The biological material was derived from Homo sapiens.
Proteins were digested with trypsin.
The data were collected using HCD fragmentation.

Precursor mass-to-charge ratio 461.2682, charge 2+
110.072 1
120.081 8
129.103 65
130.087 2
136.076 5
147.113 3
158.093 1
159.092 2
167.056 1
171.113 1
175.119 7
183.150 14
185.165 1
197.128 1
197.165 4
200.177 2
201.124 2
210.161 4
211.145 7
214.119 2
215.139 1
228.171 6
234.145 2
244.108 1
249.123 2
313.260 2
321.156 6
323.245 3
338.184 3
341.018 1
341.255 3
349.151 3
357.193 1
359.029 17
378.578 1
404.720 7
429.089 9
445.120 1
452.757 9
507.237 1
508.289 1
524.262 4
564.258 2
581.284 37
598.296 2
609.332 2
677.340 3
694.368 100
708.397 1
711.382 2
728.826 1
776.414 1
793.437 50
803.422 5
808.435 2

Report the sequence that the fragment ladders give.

At charge 2+, a precursor m/z of 461.2682 gives a neutral mass of 920.522 Da.

y fragments, read from the C-terminus, starting with one water and one proton (19.018):
y1 175.119: +156.101 = R
y2 338.184: +163.065 = Y
y3 524.262: +186.078 = W
y4 581.284: +57.022 = G
y5 694.368: +113.084 = L/I
y6 793.437: +99.069 = V
Subtract the last y ion from the whole peptide (MH+): 128.09 = K

The b series goes from the N-terminus, and its starting value is a proton (1.007):
b2 228.171: +227.164 = a mass that would fit K + V
b3 341.255: +113.084 = L/I

The assignment is KVIGWYR, and calculation gives its mass as 920.523 Da. The ladders do not distinguish L from I.

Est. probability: 99%
Annotated peaks:
- Imm-Y, 136.08
- y1-NH3, 158.09
- Imm-W, 159.09
- internal IG, 171.11
- y1, 175.12
- a2, 200.18
- b2-H2O, 210.16
- b2-NH3, 211.15
- b2, 228.17
- internal GW, 244.11
- a3, 313.26
- y2-NH3, 321.16
- b3-H2O, 323.25
- y2, 338.18
- b3, 341.26
- internal IGW, 357.19
- parent-NH3 2+, 452.76
- y3-NH3, 507.24
- y3, 524.26
- y4-NH3, 564.26
- y4, 581.28
- y5-NH3, 677.34
- y5, 694.37
- y6-NH3, 776.41
- y6, 793.44